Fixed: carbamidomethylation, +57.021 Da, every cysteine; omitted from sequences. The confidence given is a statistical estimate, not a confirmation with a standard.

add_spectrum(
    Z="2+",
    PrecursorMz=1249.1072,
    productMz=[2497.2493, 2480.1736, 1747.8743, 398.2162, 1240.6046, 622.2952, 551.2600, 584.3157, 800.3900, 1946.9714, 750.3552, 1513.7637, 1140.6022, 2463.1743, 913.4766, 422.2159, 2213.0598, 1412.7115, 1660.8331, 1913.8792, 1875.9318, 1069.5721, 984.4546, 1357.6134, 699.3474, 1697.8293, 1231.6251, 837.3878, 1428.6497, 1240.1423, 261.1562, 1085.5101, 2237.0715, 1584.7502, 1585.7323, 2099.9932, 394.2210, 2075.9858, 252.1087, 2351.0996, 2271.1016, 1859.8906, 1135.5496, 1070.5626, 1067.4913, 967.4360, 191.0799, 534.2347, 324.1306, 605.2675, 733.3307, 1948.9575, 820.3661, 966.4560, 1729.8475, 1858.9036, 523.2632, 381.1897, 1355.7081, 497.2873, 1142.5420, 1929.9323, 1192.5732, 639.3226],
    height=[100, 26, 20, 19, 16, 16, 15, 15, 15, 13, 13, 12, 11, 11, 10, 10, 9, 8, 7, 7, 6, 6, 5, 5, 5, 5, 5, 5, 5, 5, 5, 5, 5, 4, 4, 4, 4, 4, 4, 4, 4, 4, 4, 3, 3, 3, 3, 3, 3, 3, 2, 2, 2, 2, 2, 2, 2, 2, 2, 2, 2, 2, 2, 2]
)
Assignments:
y17 1747.8743
y3 398.2162
parent-NH3++ 1240.6046
b6 622.2952
b5 551.2600
y5 584.3157
y7 800.3900
y19 1946.9714
b7 750.3552
y15 1513.7637
y11 1140.6022
y8 913.4766
b4 422.2159
y21 2213.0598
y14 1412.7115
y16 1660.8331
b19 1913.8792
y18 1875.9318
y10 1069.5721
b9 984.4546
b13 1357.6134
y6 699.3474
b17 1697.8293
b8 837.3878
b14 1428.6497
y2 261.1562
b10 1085.5101
b22 2237.0715
b16 1584.7502
b21 2099.9932
a4 394.2210
y20 2075.9858
internal HN 252.1087
b23 2351.0996
y22++ 1135.5496
b10-H2O 1067.4913
b9-NH3 967.4360
b5-NH3 534.2347
internal GHE 324.1306
b6-NH3 605.2675
b7-NH3 733.3307
b8-NH3 820.3661
b9-H2O 966.4560
y17-H2O 1729.8475
y18-NH3 1858.9036
a5 523.2632
y3-NH3 381.1897
y13 1355.7081
y4 497.2873
b11 1142.5420
y19-NH3 1929.9323
First choice: NLGHEAQSFTGSQAGVITDSVHNK
P(correct): 99%
Elemental formula: C105H165N33O38; Calculated monoisotopic mass: 2496.1993 Da; Bond coverage: 20 of 23; From protein: Aspartokinase (ask1, A0ABY3Z3I3); Residues the ladder does not order: N1-L2, S12-Q13, G15-V16

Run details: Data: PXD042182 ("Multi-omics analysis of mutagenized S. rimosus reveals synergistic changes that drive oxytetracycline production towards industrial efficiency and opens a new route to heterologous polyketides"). Sample species: Streptomyces rimosus subsp. rimosus. Sample conditions: material: cells. Digestion was done with trypsin. What were the spectra measured on? Q Exactive HF. Charge deconvolution was applied to those fragments whose charge was readable.